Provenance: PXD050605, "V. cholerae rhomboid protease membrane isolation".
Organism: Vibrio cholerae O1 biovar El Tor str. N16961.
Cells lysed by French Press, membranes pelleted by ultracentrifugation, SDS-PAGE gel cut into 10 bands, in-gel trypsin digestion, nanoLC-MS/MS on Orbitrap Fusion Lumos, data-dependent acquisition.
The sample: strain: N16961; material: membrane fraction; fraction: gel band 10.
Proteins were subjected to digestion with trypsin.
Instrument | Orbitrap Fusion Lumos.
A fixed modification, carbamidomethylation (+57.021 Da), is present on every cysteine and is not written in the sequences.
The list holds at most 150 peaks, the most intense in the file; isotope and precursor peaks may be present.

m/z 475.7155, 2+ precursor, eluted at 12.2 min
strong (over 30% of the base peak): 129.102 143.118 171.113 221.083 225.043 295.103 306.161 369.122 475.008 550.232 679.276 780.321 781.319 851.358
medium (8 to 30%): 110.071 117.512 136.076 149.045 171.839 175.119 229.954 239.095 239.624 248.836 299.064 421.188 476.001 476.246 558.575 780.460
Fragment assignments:
175.119 y1+
306.161 y2+
421.188 y3+
550.232 y4+
679.276 y5+
780.321 y6+
851.358 y7+
171.113 b2+
143.118 a2+
781.319 y6+ isotope
Proposed peptides:
1. VATEEDMR - 0.99
Modifications: none
Chemical formula: C37H63N11O16S
Calculated monoisotopic mass: 949.4175 Da
Matched intensity: 47%
Cleavages seen: 7 of 7
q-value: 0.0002
Protein: CheC-like protein domain-containing protein (VC_1083, Q9KT22)
Position in protein: 45-52
Organism: Vibrio cholerae
Precursor neutral mass: 949.416 Da
Residues the ladder does not order: none